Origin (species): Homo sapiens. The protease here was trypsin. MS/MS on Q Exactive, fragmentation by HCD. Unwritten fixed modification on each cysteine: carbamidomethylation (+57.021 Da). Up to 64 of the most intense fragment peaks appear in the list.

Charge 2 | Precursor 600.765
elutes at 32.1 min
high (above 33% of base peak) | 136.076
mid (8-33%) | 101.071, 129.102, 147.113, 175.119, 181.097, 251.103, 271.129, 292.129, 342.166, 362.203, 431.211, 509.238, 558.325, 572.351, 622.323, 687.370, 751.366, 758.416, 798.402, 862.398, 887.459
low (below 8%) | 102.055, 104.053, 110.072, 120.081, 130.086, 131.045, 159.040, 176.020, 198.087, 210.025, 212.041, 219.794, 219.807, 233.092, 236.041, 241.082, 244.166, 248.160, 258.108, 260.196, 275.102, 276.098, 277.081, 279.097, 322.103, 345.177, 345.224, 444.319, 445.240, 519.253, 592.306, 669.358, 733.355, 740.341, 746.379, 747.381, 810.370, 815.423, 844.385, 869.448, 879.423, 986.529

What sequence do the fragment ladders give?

Precursor m/z 600.765, charge 2+, neutral mass 1199.515 Da.

Reading from the C-terminal end, the y series starts at water plus a proton (19.018):
y1 147.113: +128.095 = K
y2 248.160: +101.047 = T
y3 362.203: +114.043 = N
y4 509.238: +147.035 = M(+15.99)
y5 622.323: +113.085 = L/I
y6 751.366: +129.043 = E
y7 879.423: +128.057 = Q
From the final y ion to the whole peptide (MH+): 321.10 = residues not identified by this step

From the N-terminus, the b series, with one proton (1.007) as its origin:
b1 159.040: +158.033 = D with the terminal +43.01
b2 322.103: +163.063 = Y

Sequence matched: (+43.01)-DYQELM(+15.99)NTK (theoretical mass 1199.513 Da). The masses do not tell L from I, so that choice is not read from the ladders.

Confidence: 85%
Peaks accounted for:
ion	m/z
imm(Q)	101.071
imm(E)	102.055
imm(M)	104.053
y1-H2O	129.102
y1-NH3	130.086
a1	131.045
imm(Y)	136.076
y1	147.113
b1	159.040
y2	248.160
internal QE	258.108
internal YQ	292.129
b2	322.103
y3-NH3	345.177
y3	362.203
y7-H2O^2	431.211
y4-CH4SO	445.240
y4	509.238
y5-CH4SO	558.325
y5	622.323
y6-CH4SO	687.370
y6-H2O	733.355
y6	751.366
y7-CH4SO	815.423
y7-NH3	862.398
y7	879.423